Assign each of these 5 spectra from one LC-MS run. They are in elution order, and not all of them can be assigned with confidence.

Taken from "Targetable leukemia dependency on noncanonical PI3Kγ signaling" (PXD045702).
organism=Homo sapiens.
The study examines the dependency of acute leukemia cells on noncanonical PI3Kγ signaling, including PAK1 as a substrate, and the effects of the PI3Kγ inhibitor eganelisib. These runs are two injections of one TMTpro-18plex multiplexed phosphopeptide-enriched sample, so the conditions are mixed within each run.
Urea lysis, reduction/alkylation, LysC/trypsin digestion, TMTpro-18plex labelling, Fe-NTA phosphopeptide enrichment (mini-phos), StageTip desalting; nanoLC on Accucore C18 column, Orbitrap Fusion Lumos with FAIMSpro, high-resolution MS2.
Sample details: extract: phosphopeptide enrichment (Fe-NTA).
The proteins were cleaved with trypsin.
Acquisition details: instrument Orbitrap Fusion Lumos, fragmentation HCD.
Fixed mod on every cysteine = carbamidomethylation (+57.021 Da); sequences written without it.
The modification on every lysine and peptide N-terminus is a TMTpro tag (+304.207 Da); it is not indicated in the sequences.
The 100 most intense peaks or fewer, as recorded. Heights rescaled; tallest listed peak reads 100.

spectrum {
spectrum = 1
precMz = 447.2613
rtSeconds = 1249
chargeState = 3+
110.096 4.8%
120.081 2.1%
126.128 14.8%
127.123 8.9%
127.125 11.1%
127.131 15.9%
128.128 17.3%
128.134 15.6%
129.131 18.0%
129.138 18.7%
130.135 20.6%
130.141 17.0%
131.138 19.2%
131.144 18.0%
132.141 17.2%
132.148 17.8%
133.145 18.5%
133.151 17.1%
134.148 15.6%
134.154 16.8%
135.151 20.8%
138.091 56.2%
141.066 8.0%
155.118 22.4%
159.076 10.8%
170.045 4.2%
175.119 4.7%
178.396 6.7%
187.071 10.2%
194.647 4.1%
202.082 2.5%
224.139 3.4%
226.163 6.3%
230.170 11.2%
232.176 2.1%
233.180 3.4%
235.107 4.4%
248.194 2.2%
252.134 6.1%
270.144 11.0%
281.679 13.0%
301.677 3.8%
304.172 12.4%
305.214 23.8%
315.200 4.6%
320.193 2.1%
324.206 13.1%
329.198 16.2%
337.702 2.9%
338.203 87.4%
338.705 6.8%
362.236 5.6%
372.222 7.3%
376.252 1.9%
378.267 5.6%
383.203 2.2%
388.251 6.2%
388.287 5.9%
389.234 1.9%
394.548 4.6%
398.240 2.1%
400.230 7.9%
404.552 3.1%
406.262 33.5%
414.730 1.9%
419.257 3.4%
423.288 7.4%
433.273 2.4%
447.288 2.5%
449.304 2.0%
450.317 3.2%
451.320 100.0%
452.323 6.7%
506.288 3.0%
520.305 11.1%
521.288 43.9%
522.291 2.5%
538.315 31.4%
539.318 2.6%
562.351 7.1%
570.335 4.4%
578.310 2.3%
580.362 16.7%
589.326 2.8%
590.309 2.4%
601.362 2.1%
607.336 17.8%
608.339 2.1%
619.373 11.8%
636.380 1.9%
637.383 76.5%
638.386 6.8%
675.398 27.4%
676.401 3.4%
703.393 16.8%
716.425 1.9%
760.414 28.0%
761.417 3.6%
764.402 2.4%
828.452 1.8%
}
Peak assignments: 451.320 [y1] | 226.163 [y1^2] | 580.362 [y2] | 637.383 [y3] | 406.262 [b1] | 521.288 [b2] | 590.309 [b3] | 703.393 [b4] | 760.414 [b5] | 562.351 [y2-18] | 281.679 [y2-18^2] | 619.373 [y3-18] | 378.267 [a1] | 675.398 [a4] | 305.214 [tag ion] | 126.128 [reporter ion] | 127.123 [reporter ion] | 127.125 [reporter ion] | 127.131 [reporter ion] | 128.128 [reporter ion] | 128.134 [reporter ion] | 129.131 [reporter ion] | 129.138 [reporter ion] | 130.135 [reporter ion] | 130.141 [reporter ion] | 131.138 [reporter ion] | 131.144 [reporter ion] | 132.141 [reporter ion] | 132.148 [reporter ion] | 133.145 [reporter ion] | 133.151 [reporter ion] | 134.148 [reporter ion] | 134.154 [reporter ion] | 135.151 [reporter ion] | 452.323 [y1 13C] | 522.291 [b2 13C] | 638.386 [y3 13C] | 676.401 [a4 13C] | 761.417 [b5 13C]
Proposed sequence: TDS(-h2o)IGEK
How sure: highly likely, 90%
Not ruled out: none

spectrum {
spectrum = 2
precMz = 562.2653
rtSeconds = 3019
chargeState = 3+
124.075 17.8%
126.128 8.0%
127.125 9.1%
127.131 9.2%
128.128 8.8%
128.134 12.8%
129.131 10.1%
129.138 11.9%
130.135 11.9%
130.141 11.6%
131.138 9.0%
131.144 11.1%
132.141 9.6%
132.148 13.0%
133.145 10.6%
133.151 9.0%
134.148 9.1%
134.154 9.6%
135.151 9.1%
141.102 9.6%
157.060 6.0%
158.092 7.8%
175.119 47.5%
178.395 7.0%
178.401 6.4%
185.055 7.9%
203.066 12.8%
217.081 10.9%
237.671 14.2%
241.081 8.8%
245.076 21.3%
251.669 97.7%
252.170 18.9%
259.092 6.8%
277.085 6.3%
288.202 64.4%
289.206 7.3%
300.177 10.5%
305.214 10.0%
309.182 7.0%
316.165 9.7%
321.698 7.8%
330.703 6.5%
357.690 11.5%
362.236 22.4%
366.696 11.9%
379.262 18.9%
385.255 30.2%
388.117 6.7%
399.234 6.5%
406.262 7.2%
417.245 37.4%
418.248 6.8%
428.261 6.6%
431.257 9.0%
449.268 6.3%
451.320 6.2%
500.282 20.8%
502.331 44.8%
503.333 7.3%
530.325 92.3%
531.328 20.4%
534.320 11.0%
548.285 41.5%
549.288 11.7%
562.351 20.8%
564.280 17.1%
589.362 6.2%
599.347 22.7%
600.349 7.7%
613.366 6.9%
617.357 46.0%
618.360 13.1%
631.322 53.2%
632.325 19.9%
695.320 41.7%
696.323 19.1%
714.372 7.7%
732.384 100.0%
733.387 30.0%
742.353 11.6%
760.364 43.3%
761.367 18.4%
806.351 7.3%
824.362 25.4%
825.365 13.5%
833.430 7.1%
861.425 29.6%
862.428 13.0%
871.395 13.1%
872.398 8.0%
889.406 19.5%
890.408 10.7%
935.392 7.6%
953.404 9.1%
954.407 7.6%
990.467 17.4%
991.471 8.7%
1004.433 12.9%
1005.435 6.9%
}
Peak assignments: 175.119 [y1] | 288.202 [y2] | 417.245 [y3] | 548.285 [y4] | 695.320 [y5] | 824.362 [y6] | 953.404 [y7] | 362.236 [b1] | 431.257 [b2] | 530.325 [b3] | 617.357 [b4] | 732.384 [b5] | 861.425 [b6] | 990.467 [b7] | 158.092 [y1-17] | 399.234 [y3-18] | 631.322 [y5-64] | 760.364 [y6-64] | 806.351 [y6-18] | 889.406 [y7-64] | 935.392 [y7-18] | 1004.433 [y8-64] | 599.347 [b4-18] | 714.372 [b5-18] | 502.331 [a3] | 589.362 [a4] | 833.430 [a6] | 185.055 [internal-SD-18] | 203.066 [internal-SD] | 217.081 [internal-DE-28] | 241.081 [internal-EE-18] | 245.076 [internal-DE] | 259.092 [internal-EE] | 277.085 [internal-EM(ox)] | 305.214 [tag ion] | 126.128 [reporter ion] | 127.125 [reporter ion] | 127.131 [reporter ion] | 128.128 [reporter ion] | 128.134 [reporter ion] | 129.131 [reporter ion] | 129.138 [reporter ion] | 130.135 [reporter ion] | 130.141 [reporter ion] | 131.138 [reporter ion] | 131.144 [reporter ion] | 132.141 [reporter ion] | 132.148 [reporter ion] | 133.145 [reporter ion] | 133.151 [reporter ion] | 134.148 [reporter ion] | 134.154 [reporter ion] | 135.151 [reporter ion] | 289.206 [y2 13C] | 418.248 [y3 13C] | 503.333 [a3 13C] | 531.328 [b3 13C] | 549.288 [y4 13C] | 600.349 [b4-18 13C] | 618.360 [b4 13C] | 632.325 [y5-64 13C] | 696.323 [y5 13C] | 733.387 [b5 13C] | 761.367 [y6-64 13C] | 825.365 [y6 13C] | 862.428 [b6 13C] | 890.408 [y7-64 13C] | 954.407 [y7 13C] | 991.471 [b7 13C] | 1005.435 [y8-64 13C]
Proposed sequence: GS(-h2o)VSDEEM(ox)MELR
How sure: about even, 40%
Not ruled out: GS(-h2o)VSDEEMM(ox)ELR (less likely, 35%); other (less likely, 25%)
These differ only in where the modification sits.

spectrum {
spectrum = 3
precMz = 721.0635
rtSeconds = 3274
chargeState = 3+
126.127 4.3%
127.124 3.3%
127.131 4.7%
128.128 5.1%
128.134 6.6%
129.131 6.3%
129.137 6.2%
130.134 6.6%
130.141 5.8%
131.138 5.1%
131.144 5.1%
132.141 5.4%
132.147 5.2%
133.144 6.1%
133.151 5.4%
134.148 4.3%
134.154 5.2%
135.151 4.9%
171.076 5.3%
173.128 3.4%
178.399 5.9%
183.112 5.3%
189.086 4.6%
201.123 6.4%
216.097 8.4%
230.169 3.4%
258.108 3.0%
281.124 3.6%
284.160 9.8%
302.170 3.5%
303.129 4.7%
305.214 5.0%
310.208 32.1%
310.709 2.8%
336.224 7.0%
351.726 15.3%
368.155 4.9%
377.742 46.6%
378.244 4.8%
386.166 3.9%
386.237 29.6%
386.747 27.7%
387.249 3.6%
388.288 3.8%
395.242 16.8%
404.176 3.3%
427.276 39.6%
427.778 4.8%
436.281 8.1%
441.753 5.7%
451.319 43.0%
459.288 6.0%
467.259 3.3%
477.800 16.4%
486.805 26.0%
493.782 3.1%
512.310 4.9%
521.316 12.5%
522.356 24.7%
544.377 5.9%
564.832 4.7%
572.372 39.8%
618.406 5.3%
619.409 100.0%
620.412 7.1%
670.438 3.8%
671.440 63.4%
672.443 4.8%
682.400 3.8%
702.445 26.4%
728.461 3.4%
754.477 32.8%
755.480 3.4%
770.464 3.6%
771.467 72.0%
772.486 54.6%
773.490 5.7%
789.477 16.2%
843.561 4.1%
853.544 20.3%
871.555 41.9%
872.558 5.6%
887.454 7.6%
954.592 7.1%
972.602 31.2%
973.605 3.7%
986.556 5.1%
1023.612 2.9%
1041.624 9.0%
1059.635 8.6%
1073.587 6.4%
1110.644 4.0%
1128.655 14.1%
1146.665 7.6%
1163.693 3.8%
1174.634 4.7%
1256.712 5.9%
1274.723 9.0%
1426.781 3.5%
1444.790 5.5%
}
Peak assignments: 451.319 [y1] | 522.356 [y2] | 619.409 [y3] | 310.208 [y3^2] | 887.454 [y5] | 459.288 [b2] | 572.372 [b3] | 671.440 [b4] | 772.486 [b5] | 871.555 [b6] | 972.602 [b7] | 1059.635 [b8] | 1146.665 [b9] | 1274.723 [b10] | 702.445 [y4-98] | 351.726 [y4-98^2] | 789.477 [y5-98] | 395.242 [y5-98^2] | 754.477 [b5-18] | 853.544 [b6-18] | 954.592 [b7-18] | 1041.624 [b8-18] | 1128.655 [b9-18] | 1256.712 [b10-18] | 1444.790 [b12-98] | 544.377 [a3] | 843.561 [a6] | 171.076 [internal-TS-18] | 173.128 [internal-VT-28] | 183.112 [internal-VT-18] | 189.086 [internal-TS] | 201.123 [internal-VT] | 216.097 [internal-SQ] | 284.160 [internal-TVT-18] | 302.170 [internal-TVT] | 303.129 [internal-SSQ] | 404.176 [internal-TSSQ] | 305.214 [tag ion] | 126.127 [reporter ion] | 127.124 [reporter ion] | 127.131 [reporter ion] | 128.128 [reporter ion] | 128.134 [reporter ion] | 129.131 [reporter ion] | 129.137 [reporter ion] | 130.134 [reporter ion] | 130.141 [reporter ion] | 131.138 [reporter ion] | 131.144 [reporter ion] | 132.141 [reporter ion] | 132.147 [reporter ion] | 133.144 [reporter ion] | 133.151 [reporter ion] | 134.148 [reporter ion] | 134.154 [reporter ion] | 135.151 [reporter ion] | 310.709 [y3^2 13C] | 620.412 [y3 13C] | 672.443 [b4 13C] | 755.480 [b5-18 13C] | 773.490 [b5 13C] | 872.558 [b6 13C] | 973.605 [b7 13C]
Proposed sequence: PGLVTVTSSQST(ph)PAK
How sure: almost certain, 99%
Not ruled out: none

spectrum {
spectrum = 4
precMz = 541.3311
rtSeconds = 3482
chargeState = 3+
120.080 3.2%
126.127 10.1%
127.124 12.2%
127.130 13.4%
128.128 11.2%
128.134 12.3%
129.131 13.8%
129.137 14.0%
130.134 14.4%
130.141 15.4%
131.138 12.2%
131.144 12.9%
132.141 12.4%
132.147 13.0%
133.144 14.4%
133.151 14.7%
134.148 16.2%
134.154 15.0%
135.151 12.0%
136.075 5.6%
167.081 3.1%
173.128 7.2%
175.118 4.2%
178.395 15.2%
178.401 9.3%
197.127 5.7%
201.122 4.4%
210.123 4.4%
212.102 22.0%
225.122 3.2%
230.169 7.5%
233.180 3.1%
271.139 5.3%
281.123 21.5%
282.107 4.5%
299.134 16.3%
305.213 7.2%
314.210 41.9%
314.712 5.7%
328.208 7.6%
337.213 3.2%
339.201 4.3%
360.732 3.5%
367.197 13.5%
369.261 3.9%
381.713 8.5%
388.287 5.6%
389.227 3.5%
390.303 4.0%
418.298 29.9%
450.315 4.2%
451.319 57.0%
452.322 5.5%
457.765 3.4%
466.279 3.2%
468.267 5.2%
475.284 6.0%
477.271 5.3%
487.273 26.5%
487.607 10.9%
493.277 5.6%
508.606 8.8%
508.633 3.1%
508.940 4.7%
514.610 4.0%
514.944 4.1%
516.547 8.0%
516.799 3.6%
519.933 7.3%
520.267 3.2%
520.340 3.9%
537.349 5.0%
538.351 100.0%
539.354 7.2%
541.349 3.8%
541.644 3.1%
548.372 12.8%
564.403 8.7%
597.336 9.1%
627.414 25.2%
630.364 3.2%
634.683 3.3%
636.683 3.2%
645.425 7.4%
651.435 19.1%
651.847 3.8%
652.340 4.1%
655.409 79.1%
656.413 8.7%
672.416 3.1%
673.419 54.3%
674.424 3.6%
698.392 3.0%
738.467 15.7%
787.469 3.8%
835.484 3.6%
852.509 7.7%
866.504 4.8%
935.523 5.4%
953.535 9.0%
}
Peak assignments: 451.319 [y1] | 538.351 [y2] | 651.435 [y3] | 738.467 [y4] | 852.509 [y5] | 475.284 [y6^2] | 418.298 [b1] | 673.419 [b4] | 520.340 [y2-18] | 360.732 [y4-18^2] | 835.484 [y5-17] | 466.279 [y6-18^2] | 655.409 [b4-18] | 866.504 [b6-18] | 953.535 [b7-18] | 390.303 [a1] | 645.425 [a4] | 173.128 [internal-SL-28] | 197.127 [internal-VP] | 201.122 [internal-SL] | 212.102 [internal-PN] | 281.123 [internal-PNS-18] | 299.134 [internal-PNS] | 305.213 [tag ion] | 126.127 [reporter ion] | 127.124 [reporter ion] | 127.130 [reporter ion] | 128.128 [reporter ion] | 128.134 [reporter ion] | 129.131 [reporter ion] | 129.137 [reporter ion] | 130.134 [reporter ion] | 130.141 [reporter ion] | 131.138 [reporter ion] | 131.144 [reporter ion] | 132.141 [reporter ion] | 132.147 [reporter ion] | 133.144 [reporter ion] | 133.151 [reporter ion] | 134.148 [reporter ion] | 134.154 [reporter ion] | 135.151 [reporter ion] | 452.322 [y1 13C] | 539.354 [y2 13C] | 656.413 [b4-18 13C] | 674.424 [b4 13C]
Proposed sequence: IS(-h2o)SVPNSLSK
How sure: about even, 45%
Not ruled out: ISS(-h2o)VPNSLSK (about even, 45%)
These differ only in where the modification sits.

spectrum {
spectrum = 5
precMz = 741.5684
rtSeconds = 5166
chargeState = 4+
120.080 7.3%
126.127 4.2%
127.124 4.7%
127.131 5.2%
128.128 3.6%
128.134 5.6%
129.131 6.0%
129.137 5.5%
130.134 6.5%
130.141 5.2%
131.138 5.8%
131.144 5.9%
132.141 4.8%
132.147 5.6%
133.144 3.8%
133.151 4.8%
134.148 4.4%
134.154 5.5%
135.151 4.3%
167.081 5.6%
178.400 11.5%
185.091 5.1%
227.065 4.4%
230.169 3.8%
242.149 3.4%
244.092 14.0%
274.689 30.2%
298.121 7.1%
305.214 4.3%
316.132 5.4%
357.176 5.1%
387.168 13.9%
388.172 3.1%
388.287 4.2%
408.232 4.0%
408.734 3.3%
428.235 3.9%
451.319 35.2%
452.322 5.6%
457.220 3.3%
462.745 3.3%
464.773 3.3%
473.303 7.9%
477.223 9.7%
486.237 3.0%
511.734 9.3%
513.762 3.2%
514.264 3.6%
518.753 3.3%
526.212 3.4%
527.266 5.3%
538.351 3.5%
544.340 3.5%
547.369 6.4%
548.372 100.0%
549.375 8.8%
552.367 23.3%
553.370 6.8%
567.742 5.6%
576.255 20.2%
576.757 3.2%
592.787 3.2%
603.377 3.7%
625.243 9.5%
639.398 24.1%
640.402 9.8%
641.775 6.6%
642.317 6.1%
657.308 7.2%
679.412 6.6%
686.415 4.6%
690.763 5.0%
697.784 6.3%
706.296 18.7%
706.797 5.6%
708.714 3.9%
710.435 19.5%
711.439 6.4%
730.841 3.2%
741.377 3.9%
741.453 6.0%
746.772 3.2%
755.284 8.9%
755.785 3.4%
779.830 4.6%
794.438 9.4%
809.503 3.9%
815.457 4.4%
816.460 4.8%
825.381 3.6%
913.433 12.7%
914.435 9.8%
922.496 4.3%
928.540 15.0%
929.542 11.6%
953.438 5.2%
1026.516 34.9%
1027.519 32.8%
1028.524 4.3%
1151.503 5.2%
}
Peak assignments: 451.319 [y1] | 548.372 [y2] | 274.689 [y2^2] | 679.412 [y3] | 794.438 [y4] | 922.496 [y5] | 642.317 [b3] | 473.303 [b2-98] | 544.340 [b3-98] | 825.381 [b5-98] | 953.438 [b6-98] | 357.176 [internal-LQD] | 120.080 [imm(F)] | 305.214 [tag ion] | 126.127 [reporter ion] | 127.124 [reporter ion] | 127.131 [reporter ion] | 128.128 [reporter ion] | 128.134 [reporter ion] | 129.131 [reporter ion] | 129.137 [reporter ion] | 130.134 [reporter ion] | 130.141 [reporter ion] | 131.138 [reporter ion] | 131.144 [reporter ion] | 132.141 [reporter ion] | 132.147 [reporter ion] | 133.144 [reporter ion] | 133.151 [reporter ion] | 134.148 [reporter ion] | 134.154 [reporter ion] | 135.151 [reporter ion] | 452.322 [y1 13C] | 549.375 [y2 13C]
Proposed sequence: S(ph)VAS(ph)NQS(ph)EMEFSSLQDMPK
How sure: almost certain, 98%
Not ruled out: none